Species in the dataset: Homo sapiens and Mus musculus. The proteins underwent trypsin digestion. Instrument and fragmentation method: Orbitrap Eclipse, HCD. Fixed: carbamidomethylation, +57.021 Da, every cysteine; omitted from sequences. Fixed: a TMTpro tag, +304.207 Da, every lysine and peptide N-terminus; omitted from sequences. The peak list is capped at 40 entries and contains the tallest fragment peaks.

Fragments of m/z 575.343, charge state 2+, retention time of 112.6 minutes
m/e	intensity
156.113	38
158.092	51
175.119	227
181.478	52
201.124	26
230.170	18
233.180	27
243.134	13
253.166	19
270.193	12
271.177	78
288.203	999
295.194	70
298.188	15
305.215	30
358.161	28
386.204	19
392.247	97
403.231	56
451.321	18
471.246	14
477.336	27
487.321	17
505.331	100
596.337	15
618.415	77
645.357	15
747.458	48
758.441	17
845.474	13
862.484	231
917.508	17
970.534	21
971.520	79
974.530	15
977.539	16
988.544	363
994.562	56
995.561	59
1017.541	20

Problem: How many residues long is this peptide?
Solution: The peptide has 7 residues.

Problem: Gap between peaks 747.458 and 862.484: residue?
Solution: Gap of 115.026 observed, consistent with residue mass 115.027 for aspartate (D).

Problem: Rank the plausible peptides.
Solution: {"SILEDLR": 0.85, "SIIEDLR": 0.05, "SLLEDIR": 0.05}

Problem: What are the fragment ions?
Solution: 158.092 is y1-NH3, 175.119 is y1, 243.134 is internal-LE, 270.193 is y2-H2O, 271.177 is y2-NH3, 288.203 is y2, 305.215 is cleaved tag, 358.161 is internal-LED, 386.204 is y3-NH3, 392.247 is b1, 403.231 is y3, 471.246 is internal-ILED, 477.336 is a2, 487.321 is b2-H2O, 505.331 is b2, 618.415 is b3, 645.357 is y5, 747.458 is b4, 758.441 is y6, 862.484 is b5

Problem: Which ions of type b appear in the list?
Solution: b1, b2, b3, b4 and b5.